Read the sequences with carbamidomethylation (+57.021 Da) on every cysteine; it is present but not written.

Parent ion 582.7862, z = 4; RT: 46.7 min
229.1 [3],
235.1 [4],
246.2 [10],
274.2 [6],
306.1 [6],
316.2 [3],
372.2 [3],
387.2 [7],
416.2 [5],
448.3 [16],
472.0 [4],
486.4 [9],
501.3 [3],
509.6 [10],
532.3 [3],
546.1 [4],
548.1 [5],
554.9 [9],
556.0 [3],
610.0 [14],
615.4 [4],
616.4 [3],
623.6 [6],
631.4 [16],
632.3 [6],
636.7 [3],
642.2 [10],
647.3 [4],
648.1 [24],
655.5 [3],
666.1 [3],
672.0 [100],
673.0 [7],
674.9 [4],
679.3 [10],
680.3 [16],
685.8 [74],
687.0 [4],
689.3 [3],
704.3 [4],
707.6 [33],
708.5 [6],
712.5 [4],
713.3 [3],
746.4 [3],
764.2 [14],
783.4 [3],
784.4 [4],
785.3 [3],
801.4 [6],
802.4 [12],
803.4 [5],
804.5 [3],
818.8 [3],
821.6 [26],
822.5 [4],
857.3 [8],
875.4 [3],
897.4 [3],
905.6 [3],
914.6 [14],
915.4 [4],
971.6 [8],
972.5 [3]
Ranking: {"CLLNN(+0.98)ADLAPHHPKDPVEMR": "85%", "CLLN(+0.98)NADLAPHHPKDPVEMR": "5%"}
Modified residues: deamidation on N5
Molecular formula: C99H158N30O31S2
Share of listed intensity explained: 73%
Bond coverage: 12 of 19
Precursor neutral mass: 2327.116 Da
Identified fragments (first sequence): 306.1 = y(2) | 631.4 = y(5) | 746.4 = y(6) | 971.6 = y(8) | 486.4 = y(8)(2+) | 554.9 = y(9)(2+) | 672.0 = y(11)(2+) | 448.3 = y(11)(3+) | 707.6 = y(12)(2+) | 764.2 = y(13)(2+) | 509.6 = y(13)(3+) | 821.6 = y(14)(2+) | 914.6 = y(16)(2+) | 610.0 = y(16)(3+) | 648.1 = y(17)(3+) | 685.8 = y(18)(3+) | 274.2 = b(2) | 387.2 = b(3) | 501.3 = b(4) | 802.4 = b(7) | 679.3 = b(12)(2+) | 784.4 = b(7)-H2O | 246.2 = a(2) | 632.3 = y(5) 13C | 803.4 = b(7) 13C | 972.5 = y(8) 13C

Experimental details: Species listed for the study: Mus musculus and Rattus norvegicus. The enzyme used for digestion was trypsin. For these spectra the fragmentation method was CID. Expect fragment mass errors of up to 0.5 m/z.